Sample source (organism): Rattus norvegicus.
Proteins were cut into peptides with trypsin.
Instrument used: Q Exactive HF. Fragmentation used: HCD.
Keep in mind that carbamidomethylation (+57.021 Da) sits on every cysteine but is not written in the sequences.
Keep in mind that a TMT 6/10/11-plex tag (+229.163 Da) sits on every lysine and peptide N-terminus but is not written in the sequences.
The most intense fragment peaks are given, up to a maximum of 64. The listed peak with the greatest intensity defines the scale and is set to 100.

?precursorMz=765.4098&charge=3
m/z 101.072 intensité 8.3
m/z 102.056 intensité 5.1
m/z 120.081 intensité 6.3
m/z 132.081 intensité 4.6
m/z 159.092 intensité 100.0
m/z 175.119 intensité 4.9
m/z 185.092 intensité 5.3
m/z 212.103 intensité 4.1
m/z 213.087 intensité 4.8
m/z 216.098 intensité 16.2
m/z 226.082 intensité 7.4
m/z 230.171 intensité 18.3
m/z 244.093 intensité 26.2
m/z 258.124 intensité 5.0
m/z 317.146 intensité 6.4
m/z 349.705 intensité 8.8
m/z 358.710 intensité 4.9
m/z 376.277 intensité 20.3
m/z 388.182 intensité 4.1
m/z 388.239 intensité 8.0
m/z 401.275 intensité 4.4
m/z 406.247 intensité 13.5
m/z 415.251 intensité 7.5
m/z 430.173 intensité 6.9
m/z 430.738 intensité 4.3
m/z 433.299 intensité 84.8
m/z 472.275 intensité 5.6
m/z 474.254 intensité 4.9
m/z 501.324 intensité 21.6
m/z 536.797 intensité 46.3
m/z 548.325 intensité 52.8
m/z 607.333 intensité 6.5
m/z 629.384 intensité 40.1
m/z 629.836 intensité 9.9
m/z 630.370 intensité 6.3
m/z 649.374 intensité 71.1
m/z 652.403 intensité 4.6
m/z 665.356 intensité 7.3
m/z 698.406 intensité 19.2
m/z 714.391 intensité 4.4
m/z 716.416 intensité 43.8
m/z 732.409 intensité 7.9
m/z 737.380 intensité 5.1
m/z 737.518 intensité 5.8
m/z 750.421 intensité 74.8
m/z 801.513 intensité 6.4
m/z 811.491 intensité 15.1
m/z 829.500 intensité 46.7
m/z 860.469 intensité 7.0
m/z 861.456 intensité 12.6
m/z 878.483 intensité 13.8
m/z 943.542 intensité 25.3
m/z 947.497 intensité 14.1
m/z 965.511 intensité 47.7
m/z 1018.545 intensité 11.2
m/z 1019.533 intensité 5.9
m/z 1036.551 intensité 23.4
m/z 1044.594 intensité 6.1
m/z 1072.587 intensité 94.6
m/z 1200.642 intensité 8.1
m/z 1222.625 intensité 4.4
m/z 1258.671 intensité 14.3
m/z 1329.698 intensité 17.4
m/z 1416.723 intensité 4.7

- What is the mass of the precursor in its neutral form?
  2293.208 Da, where the mass equals 3 times (m/z − 1.00728).

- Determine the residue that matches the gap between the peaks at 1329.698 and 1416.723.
  The step is 87.025; serine (S) has residue mass 87.032 and matches it.

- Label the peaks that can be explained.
    159.092 immonium W
  1072.587 b_8
  433.299 y_2
  750.421 y_5
  649.374 y_4
  548.325 y_3
  965.511 y_7
  829.500 b_6
  716.416 b_5
  629.384 b_4
  244.093 NE internal
  943.542 b_7
  1036.551 y_8
  501.324 b_3
  376.277 y_1
  698.406 b_5-H2O
  230.171 whole tag
  1329.698 b_10
  216.098 QS internal
  811.491 b_6-H2O
  1258.671 b_9
  947.497 y_7-H2O
  878.483 y_6
  861.456 y_6-NH3
  1018.545 y_8-H2O
  101.072 immonium Q
  388.239 b_2
  732.409 y_5-H2O
  226.082 NE-H2O internal
  860.469 y_6-H2O
  430.173 NEW internal
  317.146 SQT internal
  1044.594 a_8
  1019.533 y_8-NH3
  102.056 immonium E
  258.124 WA internal
  474.254 y_7-H2O²⁺
  1416.723 b_11
  1222.625 y_9
  430.738 y_6-H2O²⁺
  388.182 ASQT internal

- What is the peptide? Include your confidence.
  - SALQSINEWASQTTDGK, probability 99%

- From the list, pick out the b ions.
  b2, b3, b4, b5, b6, b7, b8, b9, b10 and b11.

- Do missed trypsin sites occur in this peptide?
  None present.

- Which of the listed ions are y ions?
  y1, y2, y3, y4, y5, y6, y7, y8 and y9.

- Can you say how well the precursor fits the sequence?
  theoretical_mz=765.4058; error=+5.2 ppm.